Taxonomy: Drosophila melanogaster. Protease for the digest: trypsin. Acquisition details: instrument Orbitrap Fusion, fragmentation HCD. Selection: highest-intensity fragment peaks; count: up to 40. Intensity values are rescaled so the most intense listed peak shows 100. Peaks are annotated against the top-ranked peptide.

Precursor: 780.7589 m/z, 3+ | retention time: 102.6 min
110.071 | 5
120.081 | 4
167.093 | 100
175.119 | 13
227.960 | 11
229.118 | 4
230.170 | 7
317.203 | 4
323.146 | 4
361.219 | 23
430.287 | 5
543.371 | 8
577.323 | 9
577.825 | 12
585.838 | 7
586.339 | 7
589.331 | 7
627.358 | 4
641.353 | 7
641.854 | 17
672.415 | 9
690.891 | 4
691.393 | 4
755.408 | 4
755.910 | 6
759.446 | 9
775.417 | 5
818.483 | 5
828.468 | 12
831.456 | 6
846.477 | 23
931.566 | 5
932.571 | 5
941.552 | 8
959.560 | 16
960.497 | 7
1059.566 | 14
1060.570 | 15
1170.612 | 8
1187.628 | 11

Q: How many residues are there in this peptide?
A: Residues: 18.

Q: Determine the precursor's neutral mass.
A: Evaluating 3 × (m/z − 1.00728) gives 2339.255 Da.

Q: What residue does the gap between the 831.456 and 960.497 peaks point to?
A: The spacing of 129.041 matches glutamate (E), whose residue mass is 129.043.

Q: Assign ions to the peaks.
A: 175.12 (y1), 361.22 (y3), 589.33 (y5), 831.46 (y7), 960.50 (y8), 1059.57 (y9), 1187.63 (y10), 317.20 (b1), 430.29 (b2), 543.37 (b3), 672.42 (b4), 759.45 (b5), 846.48 (b6), 959.56 (b7), 577.32 (b8^2), 641.35 (b9^2), 690.89 (b10^2), 755.41 (b11^2), 828.47 (b6-H2O), 941.55 (b7-H2O), 818.48 (a6), 931.57 (a7), 229.12 (int. VE), 323.15 (int. H[Carbamidomethyl]Q), 110.07 (immonium H), 230.17 (tag ion), 577.83 (b8^2+i), 691.39 (b10^2+i), 755.91 (b11^2+i), 932.57 (a7+i), 1060.57 (y9+i)

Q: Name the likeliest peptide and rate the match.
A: [TMT6plex]-SLLESSLH[Carbamidomethyl]QVEIELDSVR - strong

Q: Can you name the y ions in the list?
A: y1, y3, y5, y7, y8, y9 and y10.

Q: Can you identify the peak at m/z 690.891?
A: m/z 690.891 is identified as b10^2, representing the first 10 residues (SLLESSLHQV), charge 2+.

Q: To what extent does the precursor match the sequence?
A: The expected m/z is 780.7585, making the error +0.6 ppm.